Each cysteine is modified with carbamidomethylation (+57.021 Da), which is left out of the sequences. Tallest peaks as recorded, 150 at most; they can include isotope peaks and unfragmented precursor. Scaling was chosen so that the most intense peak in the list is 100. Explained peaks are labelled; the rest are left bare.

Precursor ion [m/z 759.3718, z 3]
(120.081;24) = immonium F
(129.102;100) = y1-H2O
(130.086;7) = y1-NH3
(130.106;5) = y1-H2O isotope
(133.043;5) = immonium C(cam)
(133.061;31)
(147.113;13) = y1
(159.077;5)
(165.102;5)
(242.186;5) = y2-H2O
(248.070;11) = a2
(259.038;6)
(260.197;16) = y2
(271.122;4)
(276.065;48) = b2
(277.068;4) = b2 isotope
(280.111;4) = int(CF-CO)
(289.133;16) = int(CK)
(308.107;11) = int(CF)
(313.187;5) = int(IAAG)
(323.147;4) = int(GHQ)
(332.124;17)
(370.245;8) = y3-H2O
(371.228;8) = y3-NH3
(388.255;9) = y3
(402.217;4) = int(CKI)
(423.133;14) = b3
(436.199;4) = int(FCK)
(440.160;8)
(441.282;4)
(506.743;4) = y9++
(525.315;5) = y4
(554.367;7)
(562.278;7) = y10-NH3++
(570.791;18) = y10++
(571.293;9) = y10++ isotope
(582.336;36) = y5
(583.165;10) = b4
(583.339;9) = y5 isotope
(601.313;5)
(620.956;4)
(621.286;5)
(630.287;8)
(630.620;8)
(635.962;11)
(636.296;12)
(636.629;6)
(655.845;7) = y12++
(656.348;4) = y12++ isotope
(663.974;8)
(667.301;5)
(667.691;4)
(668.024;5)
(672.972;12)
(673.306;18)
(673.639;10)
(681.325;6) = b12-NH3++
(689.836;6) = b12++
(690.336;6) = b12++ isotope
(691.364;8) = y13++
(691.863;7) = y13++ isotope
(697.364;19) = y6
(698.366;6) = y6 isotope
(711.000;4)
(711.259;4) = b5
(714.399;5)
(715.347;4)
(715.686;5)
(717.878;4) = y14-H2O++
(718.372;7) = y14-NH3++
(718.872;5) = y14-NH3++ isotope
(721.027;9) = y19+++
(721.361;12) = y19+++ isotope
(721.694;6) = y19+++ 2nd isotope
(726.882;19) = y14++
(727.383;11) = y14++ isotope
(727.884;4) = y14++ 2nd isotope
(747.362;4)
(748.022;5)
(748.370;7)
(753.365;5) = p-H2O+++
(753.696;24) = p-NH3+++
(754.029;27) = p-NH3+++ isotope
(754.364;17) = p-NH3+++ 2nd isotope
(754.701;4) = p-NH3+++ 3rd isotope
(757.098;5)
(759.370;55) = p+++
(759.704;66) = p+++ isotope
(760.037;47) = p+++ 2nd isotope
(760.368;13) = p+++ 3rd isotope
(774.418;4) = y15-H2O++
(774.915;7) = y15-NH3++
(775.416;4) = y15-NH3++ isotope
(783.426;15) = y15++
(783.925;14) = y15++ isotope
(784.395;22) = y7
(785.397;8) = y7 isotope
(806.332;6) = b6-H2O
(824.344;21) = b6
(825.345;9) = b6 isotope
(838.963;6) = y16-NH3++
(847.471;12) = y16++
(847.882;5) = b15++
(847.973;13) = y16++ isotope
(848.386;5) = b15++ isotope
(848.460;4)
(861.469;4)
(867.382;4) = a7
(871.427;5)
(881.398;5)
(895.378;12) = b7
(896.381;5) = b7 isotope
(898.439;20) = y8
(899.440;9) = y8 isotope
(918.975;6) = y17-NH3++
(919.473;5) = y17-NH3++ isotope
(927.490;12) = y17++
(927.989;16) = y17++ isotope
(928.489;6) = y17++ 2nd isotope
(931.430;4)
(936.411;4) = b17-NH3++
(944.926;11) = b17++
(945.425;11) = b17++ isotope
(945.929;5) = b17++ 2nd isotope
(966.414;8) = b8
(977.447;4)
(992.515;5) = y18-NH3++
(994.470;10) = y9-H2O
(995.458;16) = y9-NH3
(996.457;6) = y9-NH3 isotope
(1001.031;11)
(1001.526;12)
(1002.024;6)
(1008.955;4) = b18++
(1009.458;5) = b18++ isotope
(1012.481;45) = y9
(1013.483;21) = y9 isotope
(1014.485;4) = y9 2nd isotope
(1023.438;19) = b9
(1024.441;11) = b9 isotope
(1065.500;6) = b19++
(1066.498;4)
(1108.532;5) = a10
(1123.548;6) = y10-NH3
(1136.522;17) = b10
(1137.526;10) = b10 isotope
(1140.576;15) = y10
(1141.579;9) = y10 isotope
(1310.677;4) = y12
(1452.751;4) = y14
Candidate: DCFCKIAAGIKNNSN(deam)GHQLK (prob. 0.99)
Molecular formula: C95H154N30O31S2
Monoisotopic mass: 2275.0838 Da
Error: +4.3 ppm
Matched intensity: 82%
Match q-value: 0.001
Precursor neutral mass: 2275.094 Da
Residues whose order the peaks leave open: none

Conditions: Digested with Asp-N. The instrument in this experiment was Orbitrap Exploris 480; ions were fragmented by HCD.